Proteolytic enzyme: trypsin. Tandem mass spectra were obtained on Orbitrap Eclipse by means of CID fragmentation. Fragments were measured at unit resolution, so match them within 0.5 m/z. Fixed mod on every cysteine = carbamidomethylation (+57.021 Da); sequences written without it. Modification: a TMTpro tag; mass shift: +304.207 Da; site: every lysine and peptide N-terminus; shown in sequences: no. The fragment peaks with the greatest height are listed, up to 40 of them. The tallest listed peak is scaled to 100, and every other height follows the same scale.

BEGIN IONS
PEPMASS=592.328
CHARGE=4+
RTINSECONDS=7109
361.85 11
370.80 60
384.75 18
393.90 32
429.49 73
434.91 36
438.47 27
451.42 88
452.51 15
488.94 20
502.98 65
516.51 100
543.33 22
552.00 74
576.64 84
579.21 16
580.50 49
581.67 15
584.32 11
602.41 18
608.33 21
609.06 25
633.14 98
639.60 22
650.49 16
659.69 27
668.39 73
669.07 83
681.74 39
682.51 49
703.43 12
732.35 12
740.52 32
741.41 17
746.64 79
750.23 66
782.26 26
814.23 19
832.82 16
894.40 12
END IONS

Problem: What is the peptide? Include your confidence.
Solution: LALTTAEFLAYQCEK
Probability correct: 99%

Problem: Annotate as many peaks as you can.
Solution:
- y(4)²⁺, 434.91
- y(1), 451.42
- y(1) 13C, 452.51
- b(7)²⁺, 502.98
- y(5)²⁺, 516.51
- y(6)²⁺, 552.00
- b(8)²⁺, 576.64
- y(2), 580.50
- y(2) 13C, 581.67
- b(3), 602.41
- y(7)²⁺, 608.33
- b(9)²⁺, 633.14
- b(10)-H2O²⁺, 659.69
- b(10)²⁺, 668.39
- b(4), 703.43
- y(3), 740.52
- y(3) 13C, 741.41
- y(9)²⁺, 746.64
- b(11)²⁺, 750.23
- y(10)²⁺, 782.26
- b(12)²⁺, 814.23
- y(11)²⁺, 832.82
- b(13)²⁺, 894.40

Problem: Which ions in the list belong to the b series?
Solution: b3, b4, b7, b8, b9, b10, b11, b12 and b13.